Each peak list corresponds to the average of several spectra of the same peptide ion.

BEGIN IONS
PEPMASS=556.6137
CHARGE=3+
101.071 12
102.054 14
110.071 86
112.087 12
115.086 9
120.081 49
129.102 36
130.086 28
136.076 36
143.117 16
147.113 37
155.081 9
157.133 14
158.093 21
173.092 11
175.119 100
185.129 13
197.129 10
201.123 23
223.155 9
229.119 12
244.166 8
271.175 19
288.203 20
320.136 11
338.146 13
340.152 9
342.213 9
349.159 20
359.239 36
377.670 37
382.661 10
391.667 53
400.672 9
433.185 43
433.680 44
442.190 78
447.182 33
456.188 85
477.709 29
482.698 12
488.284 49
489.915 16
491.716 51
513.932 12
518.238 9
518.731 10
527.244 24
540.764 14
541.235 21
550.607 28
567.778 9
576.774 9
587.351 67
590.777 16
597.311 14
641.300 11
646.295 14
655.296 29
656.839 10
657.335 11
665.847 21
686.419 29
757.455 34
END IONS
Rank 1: EAHHIVGEAVVEAIR with a potassium ion in place of a proton (+37.956 Da); the site is not settled 0.99
From protein: Argininosuccinate lyase (argH, P11447); Position in protein: 383-397; Organism: Escherichia coli
Labelled peaks: 175.119 -> y1, 288.203 -> y2, 359.239 -> y3, 488.284 -> y4, 587.351 -> y5, 686.419 -> y6, 757.455 -> y7, 391.667 -> b7(2+), 456.188 -> b8(2+), 491.716 -> b9(2+), 541.235 -> b10(2+), 590.777 -> b11(2+), 655.296 -> b12(2+), 158.093 -> y1-NH3, 271.175 -> y2-NH3, 342.213 -> y3-NH3, 382.661 -> b7-H2O(2+), 447.182 -> b8-H2O(2+), 482.698 -> b9-H2O(2+), 646.295 -> b12-H2O(2+), 550.607 -> prec-H2O(3+), 157.133 -> internal AI-CO, 185.129 -> internal AI, 201.123 -> internal VE-CO, 229.119 -> internal VE, 102.054 -> immonium E, 110.071 -> immonium H, 112.087 -> immonium R-NH3

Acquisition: The sample material stems from Escherichia coli. Spectra were acquired by HCD fragmentation.